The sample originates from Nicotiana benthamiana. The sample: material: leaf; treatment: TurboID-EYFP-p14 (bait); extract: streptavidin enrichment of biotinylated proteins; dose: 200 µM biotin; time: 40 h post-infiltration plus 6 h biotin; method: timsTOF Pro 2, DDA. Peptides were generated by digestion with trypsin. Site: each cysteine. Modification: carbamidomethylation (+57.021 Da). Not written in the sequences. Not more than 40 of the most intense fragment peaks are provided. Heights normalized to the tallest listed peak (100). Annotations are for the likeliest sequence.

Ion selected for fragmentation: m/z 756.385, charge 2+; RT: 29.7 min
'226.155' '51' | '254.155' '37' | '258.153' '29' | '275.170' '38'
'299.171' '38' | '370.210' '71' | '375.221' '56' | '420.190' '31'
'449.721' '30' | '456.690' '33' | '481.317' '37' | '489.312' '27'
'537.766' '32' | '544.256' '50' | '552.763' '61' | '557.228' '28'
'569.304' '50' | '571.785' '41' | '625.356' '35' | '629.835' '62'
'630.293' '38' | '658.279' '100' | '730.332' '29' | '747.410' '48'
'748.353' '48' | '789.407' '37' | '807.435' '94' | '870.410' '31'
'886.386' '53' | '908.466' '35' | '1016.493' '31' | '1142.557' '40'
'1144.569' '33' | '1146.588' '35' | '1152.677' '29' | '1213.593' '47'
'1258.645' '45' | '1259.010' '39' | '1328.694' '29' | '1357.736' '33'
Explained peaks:
ion	m/z
y2	275.170
y4	569.304
y7	908.466
y9	1142.557
y9^2+	571.785
y10	1213.593
b3	299.171
b4	370.210
y6-H2O	789.407
Proposed sequence: NALAYATHTFFQK, highly likely, 90%
Mods: none
Formula: C71H102N18O19
Theoretical neutral mass: 1510.7569 Da
Explained intensity: 23%
Bond coverage: 5 of 12
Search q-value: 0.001
Order not shown by the fragments: N1-L3, Y5-A6, T7-T9, Q12-K13